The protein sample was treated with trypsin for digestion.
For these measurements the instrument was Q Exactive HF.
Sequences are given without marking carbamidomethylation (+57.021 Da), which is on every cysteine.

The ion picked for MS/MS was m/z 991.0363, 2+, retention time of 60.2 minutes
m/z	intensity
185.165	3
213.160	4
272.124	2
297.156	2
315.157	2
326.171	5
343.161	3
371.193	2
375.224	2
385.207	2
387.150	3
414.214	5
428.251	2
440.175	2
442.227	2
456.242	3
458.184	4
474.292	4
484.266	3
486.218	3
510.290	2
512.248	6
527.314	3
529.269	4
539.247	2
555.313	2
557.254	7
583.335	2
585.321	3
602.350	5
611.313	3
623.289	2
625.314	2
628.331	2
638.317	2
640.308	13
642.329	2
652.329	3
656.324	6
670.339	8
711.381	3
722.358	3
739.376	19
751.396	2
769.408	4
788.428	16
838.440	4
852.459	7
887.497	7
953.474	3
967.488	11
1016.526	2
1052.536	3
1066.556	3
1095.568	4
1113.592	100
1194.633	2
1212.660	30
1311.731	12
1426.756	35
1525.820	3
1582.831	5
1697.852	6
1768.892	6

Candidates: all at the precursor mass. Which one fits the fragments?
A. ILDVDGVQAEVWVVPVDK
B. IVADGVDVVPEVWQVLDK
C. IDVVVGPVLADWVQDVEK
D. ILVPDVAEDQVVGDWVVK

B, IVADGVDVVPEVWQVLDK.

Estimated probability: 0.99
Assignments:
- 185.17: a2
- 213.16: b2
- 272.12: DGV internal
- 326.17: VPE internal
- 343.16: VADG internal
- 371.19: GVDV internal
- 375.22: y3
- 387.15: DGVD internal
- 414.21: VWQ internal
- 428.25: a5
- 456.24: b5
- 474.29: y4
- 512.25: PEVW internal
- 555.31: b6
- 585.32: y5-NH3
- 602.35: y5
- 640.31: PEVWQ internal
- 652.33: b7-H2O
- 670.34: b7
- 739.38: PEVWQV internal
- 751.40: b8-H2O
- 769.41: b8
- 788.43: y6
- 887.50: y7
- 1113.59: y9
- 1212.66: y10
- 1311.73: y11
- 1426.76: y12
- 1525.82: y13
- 1582.83: y14